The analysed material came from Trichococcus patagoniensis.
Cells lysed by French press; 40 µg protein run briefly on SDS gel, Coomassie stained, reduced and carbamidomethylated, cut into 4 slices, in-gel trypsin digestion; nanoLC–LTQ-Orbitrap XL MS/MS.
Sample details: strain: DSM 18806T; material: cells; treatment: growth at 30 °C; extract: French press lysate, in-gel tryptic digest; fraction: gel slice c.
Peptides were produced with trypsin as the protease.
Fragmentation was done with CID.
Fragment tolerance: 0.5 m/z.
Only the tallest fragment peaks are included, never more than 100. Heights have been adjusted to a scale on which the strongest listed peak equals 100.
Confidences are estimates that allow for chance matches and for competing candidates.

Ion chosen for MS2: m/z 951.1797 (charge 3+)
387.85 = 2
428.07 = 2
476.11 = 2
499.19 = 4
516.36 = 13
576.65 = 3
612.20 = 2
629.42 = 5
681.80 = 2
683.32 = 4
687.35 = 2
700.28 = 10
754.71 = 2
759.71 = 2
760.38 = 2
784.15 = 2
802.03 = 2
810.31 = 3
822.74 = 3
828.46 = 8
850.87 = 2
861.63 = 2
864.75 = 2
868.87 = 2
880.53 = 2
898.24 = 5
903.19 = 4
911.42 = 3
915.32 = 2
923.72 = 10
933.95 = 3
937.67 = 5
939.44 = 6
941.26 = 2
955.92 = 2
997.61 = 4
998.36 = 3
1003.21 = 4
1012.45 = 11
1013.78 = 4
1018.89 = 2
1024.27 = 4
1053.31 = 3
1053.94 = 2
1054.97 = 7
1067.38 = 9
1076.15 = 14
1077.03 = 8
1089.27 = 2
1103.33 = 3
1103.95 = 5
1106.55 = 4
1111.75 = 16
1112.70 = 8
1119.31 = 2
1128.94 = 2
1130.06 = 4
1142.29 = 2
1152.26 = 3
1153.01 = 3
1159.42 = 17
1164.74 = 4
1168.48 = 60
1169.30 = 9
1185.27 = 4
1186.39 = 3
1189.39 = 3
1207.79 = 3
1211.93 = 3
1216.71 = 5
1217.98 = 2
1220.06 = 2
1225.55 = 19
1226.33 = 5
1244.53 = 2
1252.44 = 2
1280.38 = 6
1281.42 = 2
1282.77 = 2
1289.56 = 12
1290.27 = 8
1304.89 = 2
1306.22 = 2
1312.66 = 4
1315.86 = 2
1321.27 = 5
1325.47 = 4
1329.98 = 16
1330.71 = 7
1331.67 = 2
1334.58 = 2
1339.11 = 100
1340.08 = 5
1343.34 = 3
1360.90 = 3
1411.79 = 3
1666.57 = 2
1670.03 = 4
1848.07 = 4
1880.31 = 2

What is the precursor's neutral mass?
Evaluating 3 × (m/z − 1.00728) gives 2850.517 Da.

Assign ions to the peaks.
y4 at 516.36; y5 at 629.42; y6 at 700.28; y7 at 828.46; b8 at 911.42; y8-H2O at 923.72; b18++ at 1012.45; b19-H2O++ at 1067.38; y20-H2O++ or b20++ at 1111.75; b21-H2O++ at 1159.42; b21++ at 1168.48; b22++ at 1225.55; b23++ at 1289.56; b24++ at 1339.11

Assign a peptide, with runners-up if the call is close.
LQTLRIDALQQVESAEDLQALNQVR (0.99)

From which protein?
Phenylalanine--tRNA ligase alpha subunit (pheS, A0A2T5IKL1), residues 7 to 31.

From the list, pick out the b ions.
b8, b18, b21, b22, b23 and b24.

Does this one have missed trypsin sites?
Yes, 1; the enzyme did not cut after R5.